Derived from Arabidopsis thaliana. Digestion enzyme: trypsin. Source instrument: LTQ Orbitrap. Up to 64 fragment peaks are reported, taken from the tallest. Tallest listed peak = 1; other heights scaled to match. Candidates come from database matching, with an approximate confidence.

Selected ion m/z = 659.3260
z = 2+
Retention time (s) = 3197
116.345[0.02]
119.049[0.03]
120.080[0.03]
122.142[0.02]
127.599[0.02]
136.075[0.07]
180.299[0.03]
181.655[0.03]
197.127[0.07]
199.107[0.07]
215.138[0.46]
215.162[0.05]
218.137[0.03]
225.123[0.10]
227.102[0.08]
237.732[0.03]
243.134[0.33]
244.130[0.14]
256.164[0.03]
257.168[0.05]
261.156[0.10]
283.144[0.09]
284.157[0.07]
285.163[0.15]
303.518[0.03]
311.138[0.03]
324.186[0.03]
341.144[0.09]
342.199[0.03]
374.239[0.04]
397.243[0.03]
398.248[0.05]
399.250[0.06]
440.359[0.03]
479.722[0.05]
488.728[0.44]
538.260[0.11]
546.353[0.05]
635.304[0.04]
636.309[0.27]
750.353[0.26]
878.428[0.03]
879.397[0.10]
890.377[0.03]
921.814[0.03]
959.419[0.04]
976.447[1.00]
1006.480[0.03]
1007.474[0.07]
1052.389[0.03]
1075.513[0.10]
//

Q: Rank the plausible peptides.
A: EIVPENPNSYR
Est. probability: 0.99

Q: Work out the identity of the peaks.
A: 136.08 = imm(Y) | 197.13 = int(VP) | 199.11 = int(PE-CO) | 215.14 = a2 | 225.12 = b2-H2O | 227.10 = int(PE) | 243.13 = b2 | 324.19 = b3-H2O | 341.14 = int(PEN) | 342.20 = b3 | 479.72 = y8-H2O 2+ | 488.73 = y8 2+ | 538.26 = y9 2+ | 636.31 = y5 | 750.35 = y6 | 879.40 = y7 | 959.42 = y8-NH3 | 976.45 = y8 | 1075.51 = y9